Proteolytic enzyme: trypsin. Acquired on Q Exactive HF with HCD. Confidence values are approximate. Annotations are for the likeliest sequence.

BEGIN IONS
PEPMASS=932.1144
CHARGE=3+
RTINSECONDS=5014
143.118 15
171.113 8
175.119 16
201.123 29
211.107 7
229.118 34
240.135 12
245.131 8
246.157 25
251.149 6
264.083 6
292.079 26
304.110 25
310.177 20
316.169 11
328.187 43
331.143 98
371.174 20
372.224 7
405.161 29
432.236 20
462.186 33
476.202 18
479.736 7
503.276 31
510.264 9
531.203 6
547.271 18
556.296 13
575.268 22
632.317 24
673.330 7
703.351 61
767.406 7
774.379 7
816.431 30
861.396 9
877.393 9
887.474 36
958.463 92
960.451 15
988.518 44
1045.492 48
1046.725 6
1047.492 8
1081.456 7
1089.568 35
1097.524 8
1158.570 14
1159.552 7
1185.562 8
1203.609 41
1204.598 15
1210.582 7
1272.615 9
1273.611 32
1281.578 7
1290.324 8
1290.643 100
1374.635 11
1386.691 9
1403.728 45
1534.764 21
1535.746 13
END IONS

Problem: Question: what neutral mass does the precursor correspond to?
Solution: The m/z less the proton mass (1.00728), all multiplied by 3, is 2793.321 Da.

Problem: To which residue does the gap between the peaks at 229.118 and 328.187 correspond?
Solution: The peaks are 99.069 apart, matching valine (V) with residue mass 99.068.

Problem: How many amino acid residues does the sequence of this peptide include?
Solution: Length: 25 residues.

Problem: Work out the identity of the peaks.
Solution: 175.119 y1, 201.123 a2, 211.107 b2-H2O, 229.118 b2, 246.157 y2, 310.177 b3-H2O, 328.187 b3, 405.161 int. DTTS, 479.736 y8++, 510.264 y4, 556.296 b5, 673.330 y5, 774.379 y6, 958.463 y8, 1045.492 y9, 1158.570 y10, 1273.611 y11, 1374.635 y12

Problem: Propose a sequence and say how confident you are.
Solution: EVVLDPDTTSYSLTDLSPSTYYTAR
Estimated probability: 99%
Probably mixed in: AVC[Carbamidomethyl]MLSNTTAIAEAWAR, 2+, precursor 932.96. Ions: 171.113 b2, 331.143 b3, 432.236 y3, 462.186 b4, 503.276 y4, 575.268 b5, 632.317 y5, 703.351 y6, 816.431 y7, 877.393 b8, 887.474 y8, 988.518 y9, 1089.568 y10, 1203.609 y11, 1290.643 y12, 1403.728 y13, 1534.764 y14